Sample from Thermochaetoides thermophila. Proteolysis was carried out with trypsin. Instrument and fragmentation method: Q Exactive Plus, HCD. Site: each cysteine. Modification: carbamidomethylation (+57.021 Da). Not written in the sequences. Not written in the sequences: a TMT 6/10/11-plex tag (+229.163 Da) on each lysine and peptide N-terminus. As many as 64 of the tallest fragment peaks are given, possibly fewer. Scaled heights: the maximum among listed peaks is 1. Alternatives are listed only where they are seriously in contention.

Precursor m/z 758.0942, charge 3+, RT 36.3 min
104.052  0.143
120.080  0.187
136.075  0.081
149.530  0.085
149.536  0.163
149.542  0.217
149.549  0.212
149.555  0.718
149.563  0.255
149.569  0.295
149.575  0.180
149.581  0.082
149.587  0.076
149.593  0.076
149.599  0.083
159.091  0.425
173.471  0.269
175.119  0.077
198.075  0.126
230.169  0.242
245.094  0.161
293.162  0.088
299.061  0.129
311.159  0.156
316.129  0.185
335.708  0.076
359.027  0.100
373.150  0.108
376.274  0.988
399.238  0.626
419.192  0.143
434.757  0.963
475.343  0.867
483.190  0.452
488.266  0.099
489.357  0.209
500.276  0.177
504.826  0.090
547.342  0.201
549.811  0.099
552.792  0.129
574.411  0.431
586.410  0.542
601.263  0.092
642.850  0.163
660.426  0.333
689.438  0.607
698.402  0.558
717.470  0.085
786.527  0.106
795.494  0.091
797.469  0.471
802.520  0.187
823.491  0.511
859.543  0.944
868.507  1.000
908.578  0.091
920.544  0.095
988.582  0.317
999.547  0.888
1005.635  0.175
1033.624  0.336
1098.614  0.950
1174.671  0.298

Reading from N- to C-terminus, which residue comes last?
K, lysine.

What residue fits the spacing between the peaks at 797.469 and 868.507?
Measured gap 71.038 versus residue mass 71.037: a match to alanine (A).

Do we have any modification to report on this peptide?
No reportable modification.

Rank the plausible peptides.
NSGPIVAMVWEGLDVVK 99%

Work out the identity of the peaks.
868.507 b7+, 376.274 y1+, 1098.614 b9+, 859.543 y6+, 999.547 b8+, 475.343 y2+, 689.438 y4+, 698.402 b5+, 797.469 b6+, 574.411 y3+, 159.091 W immonium, 988.582 y7+, 1174.671 y8+, 230.169 cleaved tag, 802.520 y5+, 316.129 internal WE, 104.052 M immonium, 373.150 internal WEG, 488.266 b3+

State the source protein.
Nucleoside diphosphate kinase (CTHT_0064950, G0SG41, Chaetomium thermophilum), residues 69 to 85.

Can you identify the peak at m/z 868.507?
m/z 868.507 is b7+: the first 7 residues (NSGPIVA), charge 1+.

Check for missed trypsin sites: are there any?
No missed sites.